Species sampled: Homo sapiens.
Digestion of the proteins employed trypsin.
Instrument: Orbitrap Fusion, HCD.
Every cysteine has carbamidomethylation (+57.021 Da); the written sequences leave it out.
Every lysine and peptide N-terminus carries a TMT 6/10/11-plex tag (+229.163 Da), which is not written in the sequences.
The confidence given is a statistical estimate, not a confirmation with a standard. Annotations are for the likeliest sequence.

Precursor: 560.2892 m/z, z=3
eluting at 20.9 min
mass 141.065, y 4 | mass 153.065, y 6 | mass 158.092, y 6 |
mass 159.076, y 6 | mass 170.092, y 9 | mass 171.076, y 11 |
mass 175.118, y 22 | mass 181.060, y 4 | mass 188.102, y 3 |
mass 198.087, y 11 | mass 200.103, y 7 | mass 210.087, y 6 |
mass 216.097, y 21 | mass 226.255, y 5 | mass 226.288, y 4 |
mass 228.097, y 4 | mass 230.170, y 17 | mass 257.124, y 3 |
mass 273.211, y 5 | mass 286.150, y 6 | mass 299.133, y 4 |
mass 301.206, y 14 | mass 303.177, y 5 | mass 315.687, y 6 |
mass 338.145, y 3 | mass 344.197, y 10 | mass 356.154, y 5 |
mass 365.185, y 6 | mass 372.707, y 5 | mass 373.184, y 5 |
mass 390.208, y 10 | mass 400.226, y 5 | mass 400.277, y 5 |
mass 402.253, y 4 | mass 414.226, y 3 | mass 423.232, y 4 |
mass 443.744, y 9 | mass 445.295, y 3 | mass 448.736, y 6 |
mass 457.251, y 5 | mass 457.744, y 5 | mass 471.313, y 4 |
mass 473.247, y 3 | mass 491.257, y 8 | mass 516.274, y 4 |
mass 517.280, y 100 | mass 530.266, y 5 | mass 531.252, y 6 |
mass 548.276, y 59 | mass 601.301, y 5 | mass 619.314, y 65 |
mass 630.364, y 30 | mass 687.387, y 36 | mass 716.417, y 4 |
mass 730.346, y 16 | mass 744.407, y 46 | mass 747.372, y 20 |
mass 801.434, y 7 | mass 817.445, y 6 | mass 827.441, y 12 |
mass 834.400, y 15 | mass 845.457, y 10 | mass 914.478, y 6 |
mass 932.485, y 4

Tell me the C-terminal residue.
That is arginine (R).

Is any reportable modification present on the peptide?
Modifications to report: none.

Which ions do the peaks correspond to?
ion	m/z
y1	175.118
y2	303.177
y3	390.208
y4	491.257
y5	548.276
y6	619.314
y7	747.372
y8	834.400
b1	301.206
b2	402.253
b3	517.280
b4	630.364
b5	687.387
b6	744.407
b7	845.457
b8	932.485
y1-NH3	158.092
y2-NH3	286.150
y3-NH3	373.184
y4-H2O	473.247
y5-H2O	530.266
y5-NH3	531.252
y6-H2O	601.301
y7-NH3	730.346
y7-H2O++	365.185
b7-H2O	827.441
b8-H2O	914.478
a1	273.211
a6	716.417
internal GT-H2O	141.065
internal GT	159.076
internal SQ-CO	188.102
internal SQ-H2O	198.087
internal QA	200.103
internal SQ	216.097
internal QAG	257.124
tag ion	230.170

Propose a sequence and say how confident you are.
ATDLGGTSQAGTSQR (99%)

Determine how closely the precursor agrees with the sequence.
By calculation the m/z is 560.2901, which means an error of -1.6 ppm.